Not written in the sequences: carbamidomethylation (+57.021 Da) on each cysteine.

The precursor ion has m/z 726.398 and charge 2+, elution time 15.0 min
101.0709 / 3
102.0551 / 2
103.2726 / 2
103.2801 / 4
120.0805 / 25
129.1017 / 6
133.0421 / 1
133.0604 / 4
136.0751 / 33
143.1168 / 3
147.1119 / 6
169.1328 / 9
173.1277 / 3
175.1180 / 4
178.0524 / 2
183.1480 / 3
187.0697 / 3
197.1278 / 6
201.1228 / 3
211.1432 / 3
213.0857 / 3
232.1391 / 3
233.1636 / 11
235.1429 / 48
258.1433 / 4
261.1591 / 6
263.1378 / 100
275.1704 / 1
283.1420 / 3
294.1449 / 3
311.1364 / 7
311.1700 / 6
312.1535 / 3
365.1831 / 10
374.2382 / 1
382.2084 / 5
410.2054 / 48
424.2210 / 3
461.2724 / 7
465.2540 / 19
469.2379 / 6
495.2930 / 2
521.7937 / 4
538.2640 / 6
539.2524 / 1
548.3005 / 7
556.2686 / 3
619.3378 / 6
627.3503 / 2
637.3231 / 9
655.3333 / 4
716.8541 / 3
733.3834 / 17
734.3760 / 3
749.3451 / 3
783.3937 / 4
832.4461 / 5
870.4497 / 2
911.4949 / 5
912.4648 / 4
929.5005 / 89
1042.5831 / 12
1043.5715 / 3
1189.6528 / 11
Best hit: VYFLPVNASSVQK
How sure: 99%
Formula: C68H106N16O19 | Theoretical neutral mass: 1450.7820 Da | Share of listed intensity explained: 84% | Cleavages seen: 11 of 12 | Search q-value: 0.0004 | Precursor neutral mass: 1450.781 Da | Order not fixed by the main ion series: V1-Y2
Ion assignments: 263.1378 is b2, 929.5005 is y9, 235.1429 is a2, 410.2054 is b3, 136.0751 is imm Y, 120.0805 is imm F, 465.2540 is y9^2+, 733.3834 is y7, 1042.5831 is y10, 1189.6528 is y11, 233.1636 is internal-FL-28, 169.1328 is internal-PV-28, 548.3005 is y5, 311.1364 is internal-YF, 461.2724 is y4, 197.1278 is internal-PV, 619.3378 is y6, 147.1119 is y1, 129.1017 is y1-18, 311.1700 is internal-PVN, 469.2379 is internal-PVNAS, 261.1591 is internal-FL, 382.2084 is a3, 911.4949 is y9-18, 832.4461 is y8, 258.1433 is y2-17, 521.7937 is y10^2+, 211.1432 is internal-LP, 283.1420 is internal-YF-28, 101.0709 is imm Q, 183.1480 is internal-LP-28, 424.2210 is internal-YFL, 556.2686 is internal-PVNASS, 275.1704 is y2, 374.2382 is y3

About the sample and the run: The study's record names Dictyostelium discoideum and Salmonella enterica subsp. enterica serovar Typhimurium str. 14028S. Sample conditions: fraction: gel slice 3. Cleavage enzyme: trypsin. Fragmentation: HCD; instrument: Q Exactive.